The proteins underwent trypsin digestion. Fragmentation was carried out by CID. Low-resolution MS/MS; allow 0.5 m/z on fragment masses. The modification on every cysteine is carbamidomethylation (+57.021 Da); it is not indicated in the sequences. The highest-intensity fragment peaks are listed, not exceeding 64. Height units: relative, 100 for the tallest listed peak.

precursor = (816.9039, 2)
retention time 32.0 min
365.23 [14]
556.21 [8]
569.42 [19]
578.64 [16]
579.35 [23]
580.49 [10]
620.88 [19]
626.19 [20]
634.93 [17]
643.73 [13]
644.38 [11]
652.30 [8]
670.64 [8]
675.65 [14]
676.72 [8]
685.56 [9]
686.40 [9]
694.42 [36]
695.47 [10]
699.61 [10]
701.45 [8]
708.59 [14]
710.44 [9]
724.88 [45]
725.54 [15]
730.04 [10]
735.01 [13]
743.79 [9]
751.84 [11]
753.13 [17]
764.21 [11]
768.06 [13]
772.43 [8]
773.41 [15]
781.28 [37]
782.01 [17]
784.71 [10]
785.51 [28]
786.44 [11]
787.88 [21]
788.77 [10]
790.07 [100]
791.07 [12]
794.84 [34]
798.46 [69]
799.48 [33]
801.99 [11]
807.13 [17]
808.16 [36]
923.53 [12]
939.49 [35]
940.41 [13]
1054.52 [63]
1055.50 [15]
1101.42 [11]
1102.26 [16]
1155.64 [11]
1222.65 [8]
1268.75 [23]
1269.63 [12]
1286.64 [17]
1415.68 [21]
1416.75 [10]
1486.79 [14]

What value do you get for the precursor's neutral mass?
(m/z − 1.00728) × 2 = 1631.793 Da.

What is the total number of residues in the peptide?
It contains 16 residues.

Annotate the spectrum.
1054.52 b11; 694.42 y6; 808.16 precursor-H2O++; 939.49 b10; 579.35 y5; 1268.75 b13; 1415.68 b14; 1055.50 b11 isotope; 675.65 y13++; 365.23 y3; 1486.79 b15; 940.41 b10 isotope; 1269.63 b13 isotope; 923.53 y9; 1155.64 b12; 1416.75 b14 isotope; 580.49 y5 isotope; 695.47 y6 isotope; 710.44 b7

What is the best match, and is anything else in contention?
{"PGENVGRGGDDTLFAK": "confident"}